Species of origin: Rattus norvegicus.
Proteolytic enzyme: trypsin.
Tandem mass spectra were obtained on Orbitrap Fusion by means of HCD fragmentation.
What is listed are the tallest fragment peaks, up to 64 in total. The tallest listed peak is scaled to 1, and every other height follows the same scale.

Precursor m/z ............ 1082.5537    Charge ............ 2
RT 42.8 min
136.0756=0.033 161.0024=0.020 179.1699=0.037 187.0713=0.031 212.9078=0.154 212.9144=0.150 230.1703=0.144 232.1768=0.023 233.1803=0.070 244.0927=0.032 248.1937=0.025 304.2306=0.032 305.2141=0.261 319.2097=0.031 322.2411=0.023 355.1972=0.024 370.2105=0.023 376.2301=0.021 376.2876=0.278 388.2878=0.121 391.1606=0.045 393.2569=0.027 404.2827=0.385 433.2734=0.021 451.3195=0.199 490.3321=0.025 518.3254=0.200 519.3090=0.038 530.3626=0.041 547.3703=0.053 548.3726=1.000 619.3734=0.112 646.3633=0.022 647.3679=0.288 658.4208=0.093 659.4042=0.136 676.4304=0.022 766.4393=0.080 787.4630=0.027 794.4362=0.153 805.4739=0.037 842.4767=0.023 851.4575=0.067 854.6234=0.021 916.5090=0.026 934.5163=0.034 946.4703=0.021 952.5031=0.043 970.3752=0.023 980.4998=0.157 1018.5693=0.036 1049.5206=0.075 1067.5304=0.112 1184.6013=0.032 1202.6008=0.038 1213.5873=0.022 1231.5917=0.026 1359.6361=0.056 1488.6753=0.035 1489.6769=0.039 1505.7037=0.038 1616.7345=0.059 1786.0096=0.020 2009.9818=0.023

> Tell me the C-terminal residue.
It is lysine (K).

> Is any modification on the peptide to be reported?
Yes. To report: a TMTpro tag on the N-terminus and a TMTpro tag on K13.

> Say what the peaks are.
y1 = 451.32, y2 = 548.37, y3 = 676.43, y4 = 805.47, y5 = 934.52, y7 = 1184.60, b1 = 404.28, b2 = 518.33, b3 = 647.37, b4 = 794.44, b5 = 851.46, b6 = 980.50, b7 = 1067.53, b9 = 1359.64, b10 = 1488.68, b11 = 1616.73, y2-H2O = 530.36, y3-H2O = 658.42, y3-NH3 = 659.40, y4-H2O = 787.46, y5-H2O = 916.51, b7-H2O = 1049.52, a1 = 376.29, a2 = 490.33, a3 = 619.37, a4 = 766.44, a6 = 952.50, int GE = 187.07, int NE = 244.09, int NEF = 391.16, immonium Y = 136.08, cleaved tag = 305.21, b10 isotope = 1489.68

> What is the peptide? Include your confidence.
(tmtpro)-VNEFGESYEEQPK(tmtpro), very strong

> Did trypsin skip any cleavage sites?
Zero.

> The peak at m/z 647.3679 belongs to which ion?
Ion b3 is the peak at m/z 647.3679: the first 3 residues (VNE), charge 1+.

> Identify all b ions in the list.
b1, b2, b3, b4, b5, b6, b7, b9, b10 and b11.